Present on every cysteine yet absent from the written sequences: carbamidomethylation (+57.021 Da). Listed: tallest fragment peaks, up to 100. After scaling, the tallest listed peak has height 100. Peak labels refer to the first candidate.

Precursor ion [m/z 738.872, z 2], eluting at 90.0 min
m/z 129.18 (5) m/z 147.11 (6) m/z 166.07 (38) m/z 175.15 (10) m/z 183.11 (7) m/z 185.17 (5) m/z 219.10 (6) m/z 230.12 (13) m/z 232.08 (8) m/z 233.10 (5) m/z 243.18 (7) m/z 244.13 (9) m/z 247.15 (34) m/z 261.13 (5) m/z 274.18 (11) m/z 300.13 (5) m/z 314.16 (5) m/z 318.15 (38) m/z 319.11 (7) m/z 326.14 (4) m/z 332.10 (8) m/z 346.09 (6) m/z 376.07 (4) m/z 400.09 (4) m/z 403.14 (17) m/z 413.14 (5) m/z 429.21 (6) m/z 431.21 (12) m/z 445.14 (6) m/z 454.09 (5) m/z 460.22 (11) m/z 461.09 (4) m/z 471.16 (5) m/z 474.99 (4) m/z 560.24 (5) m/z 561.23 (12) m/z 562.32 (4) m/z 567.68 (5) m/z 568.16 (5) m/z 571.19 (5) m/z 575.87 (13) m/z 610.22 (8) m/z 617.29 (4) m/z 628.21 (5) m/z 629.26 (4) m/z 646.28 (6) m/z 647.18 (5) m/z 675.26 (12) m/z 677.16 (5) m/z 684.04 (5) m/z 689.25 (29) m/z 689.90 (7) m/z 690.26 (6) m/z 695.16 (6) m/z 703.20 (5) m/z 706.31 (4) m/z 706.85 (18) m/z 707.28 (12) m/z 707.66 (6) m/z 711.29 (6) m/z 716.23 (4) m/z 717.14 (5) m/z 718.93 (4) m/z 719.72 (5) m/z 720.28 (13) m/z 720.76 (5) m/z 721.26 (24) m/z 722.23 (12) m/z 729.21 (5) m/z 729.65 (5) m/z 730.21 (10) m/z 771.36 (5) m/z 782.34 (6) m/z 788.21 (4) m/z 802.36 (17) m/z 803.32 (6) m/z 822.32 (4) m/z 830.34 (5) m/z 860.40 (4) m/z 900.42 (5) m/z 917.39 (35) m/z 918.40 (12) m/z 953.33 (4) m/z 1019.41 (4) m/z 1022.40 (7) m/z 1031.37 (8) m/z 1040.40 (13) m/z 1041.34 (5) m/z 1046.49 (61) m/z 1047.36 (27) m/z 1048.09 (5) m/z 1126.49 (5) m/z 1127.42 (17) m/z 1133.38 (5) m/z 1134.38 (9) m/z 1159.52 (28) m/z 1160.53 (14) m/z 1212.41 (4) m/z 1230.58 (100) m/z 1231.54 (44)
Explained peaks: y1 +R 175.15; y2 +V 274.18; y3 +E 403.14; y4 +G 460.22; y5 +T 561.23; y6 +Q 689.25; y7 +I 802.36; y8 +D 917.39; y9 +E 1046.49; y10 +L 1159.52; y11 +A 1230.58; b2 +VM[+15.9949] 247.15; b3 +A 318.15; b4 +L 431.21; b5 +E 560.24; b6 +D 675.26; y8-17 900.42; b3-18 300.13; b4-18 413.14; a2 219.10; y4 isotope 461.09; y5 isotope 562.32; y7 isotope 803.32; y8 isotope 918.40; y9 isotope 1047.36; y10 isotope 1160.53; y11 isotope 1231.54
Best match: VM[+15.9949]ALEDIQTGEVR, confident, 99%
Modifications: oxidation on M2 | Monoisotopic mass: 1475.7290 Da | Protein match: Tyrosine-protein phosphatase non-receptor type 13 (Ptpn13, Q64512) | Position in protein: 2321-2333 | Taxon: Mus musculus

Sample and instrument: Sample: Mus musculus. The study examines how the piRNA pathway directs DNA methylation of young transposons in the male mouse germline, identifying C19ORF84 as a partner of SPOCD1 that links it to the de novo methylation machinery. Immunoprecipitation-mass spectrometry of tagged germline proteins was used to define interactors; this run is an HA-tagged DNMT3L pull-down. Peptides were generated by digestion with trypsin. How were the spectra acquired? On Orbitrap Fusion Lumos, using HCD. The fragment scans are low resolution (about ±0.5 m/z).